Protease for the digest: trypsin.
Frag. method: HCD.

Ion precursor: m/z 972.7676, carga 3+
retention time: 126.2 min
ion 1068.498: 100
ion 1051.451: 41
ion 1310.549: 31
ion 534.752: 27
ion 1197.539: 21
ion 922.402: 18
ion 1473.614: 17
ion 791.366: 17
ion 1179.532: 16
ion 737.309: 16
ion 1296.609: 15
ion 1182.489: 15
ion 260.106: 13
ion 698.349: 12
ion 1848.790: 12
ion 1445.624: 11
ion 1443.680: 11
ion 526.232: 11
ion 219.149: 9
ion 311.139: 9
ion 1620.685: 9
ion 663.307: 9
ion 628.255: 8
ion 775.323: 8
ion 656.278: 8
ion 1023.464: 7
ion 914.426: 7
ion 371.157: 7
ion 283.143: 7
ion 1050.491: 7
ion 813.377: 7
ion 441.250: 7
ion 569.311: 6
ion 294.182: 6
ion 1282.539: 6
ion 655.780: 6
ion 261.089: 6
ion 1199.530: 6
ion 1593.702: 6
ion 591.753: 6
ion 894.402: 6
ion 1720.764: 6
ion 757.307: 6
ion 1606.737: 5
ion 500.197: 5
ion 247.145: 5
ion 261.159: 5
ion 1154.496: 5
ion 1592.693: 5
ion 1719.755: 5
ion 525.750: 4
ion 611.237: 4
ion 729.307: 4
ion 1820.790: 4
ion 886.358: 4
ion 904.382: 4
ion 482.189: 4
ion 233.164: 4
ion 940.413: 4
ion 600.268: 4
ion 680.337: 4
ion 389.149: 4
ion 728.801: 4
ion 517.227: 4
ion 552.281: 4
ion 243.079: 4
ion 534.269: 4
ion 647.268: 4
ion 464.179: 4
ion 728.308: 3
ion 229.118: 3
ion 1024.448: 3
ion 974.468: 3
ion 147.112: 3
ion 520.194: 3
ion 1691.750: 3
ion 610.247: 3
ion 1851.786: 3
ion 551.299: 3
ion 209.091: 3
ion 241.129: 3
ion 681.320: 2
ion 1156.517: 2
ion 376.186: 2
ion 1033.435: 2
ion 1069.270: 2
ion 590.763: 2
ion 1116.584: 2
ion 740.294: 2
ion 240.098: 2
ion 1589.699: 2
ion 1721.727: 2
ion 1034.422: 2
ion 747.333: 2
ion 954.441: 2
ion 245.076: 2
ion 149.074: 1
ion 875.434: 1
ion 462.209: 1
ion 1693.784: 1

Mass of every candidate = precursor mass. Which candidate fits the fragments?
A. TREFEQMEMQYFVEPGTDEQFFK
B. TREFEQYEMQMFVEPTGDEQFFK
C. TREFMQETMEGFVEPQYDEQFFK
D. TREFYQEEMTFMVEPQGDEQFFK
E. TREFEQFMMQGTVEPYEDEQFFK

A, i.e. TREFEQMEMQYFVEPGTDEQFFK.

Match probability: 99%
Assigned peaks: 147.112 [y1] | 219.149 [int FV-CO] | 229.118 [int VE] | 241.129 [b2-NH3] | 243.079 [int ME-H2O] | 245.076 [int DE] | 247.145 [int FV] | 260.106 [int QM] | 261.089 [int ME] | 283.143 [int YF-CO] | 294.182 [y2] | 311.139 [int YF] | 371.157 [int PGTD] | 376.186 [int FVE] | 389.149 [int EQM] | 441.250 [y3] | 500.197 [int PGTDE] | 517.227 [b8-H2O++] | 525.750 [y9-H2O++] | 526.232 [b8++] | 534.269 [b4] | 534.752 [y9++] | 551.299 [y4-H2O] | 552.281 [y4-NH3] | 569.311 [y4] | 590.763 [y10-NH3++] | 591.753 [b9++] | 628.255 [int PGTDEQ] | 647.268 [b10-NH3++] | 655.780 [b10++] | 656.278 [b10++ iso1] | 663.307 [b5] | 680.337 [y5-H2O] | 681.320 [y5-NH3] | 698.349 [y5] | 728.308 [b11-H2O++] | 728.801 [b11-NH3++] | 729.307 [b11-NH3++ iso1] | 737.309 [b11++] | 791.366 [b6] | 813.377 [y6] | 914.426 [y7] | 922.402 [b7] | 1033.435 [b8-H2O] | 1034.422 [b8-NH3] | 1050.491 [y9-H2O] | 1051.451 [b8] | 1068.498 [y9] | 1154.496 [a9] | 1179.532 [y10-H2O] | 1182.489 [b9] | 1197.539 [y10] | 1296.609 [y11] | 1310.549 [b10] | 1443.680 [y12] | 1445.624 [a11] | 1473.614 [b11] | 1589.699 [y13-NH3] | 1592.693 [a12] | 1593.702 [a12 iso1] | 1606.737 [y13] | 1620.685 [b12] | 1691.750 [a13] | 1719.755 [b13] | 1720.764 [b13 iso1] | 1820.790 [a14] | 1848.790 [b14]